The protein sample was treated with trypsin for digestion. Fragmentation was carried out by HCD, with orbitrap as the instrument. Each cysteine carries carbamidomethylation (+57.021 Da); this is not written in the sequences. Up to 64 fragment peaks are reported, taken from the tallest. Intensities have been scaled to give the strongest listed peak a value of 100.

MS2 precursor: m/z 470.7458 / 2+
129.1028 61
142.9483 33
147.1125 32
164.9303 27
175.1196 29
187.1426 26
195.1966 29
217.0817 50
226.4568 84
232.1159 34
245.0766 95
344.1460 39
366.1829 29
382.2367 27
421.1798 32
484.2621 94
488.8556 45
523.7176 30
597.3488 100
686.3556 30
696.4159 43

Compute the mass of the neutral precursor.
939.477 Da, i.e. (m/z − 1.00728) × 2.

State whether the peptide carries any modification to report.
No, none to report.

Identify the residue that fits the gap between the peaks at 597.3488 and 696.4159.
With a residue mass of 99.0684, valine (V) matches the gap of 99.0671.

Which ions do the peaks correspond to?
175.1196 y1, 217.0817 a2, 245.0766 b2, 344.1460 b3, 484.2621 y4, 597.3488 y5, 696.4159 y6

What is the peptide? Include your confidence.
#1 DEVIAHTR 0.98

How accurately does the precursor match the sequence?
The calculated m/z equals 470.7460; accordingly, the error equals -0.4 ppm.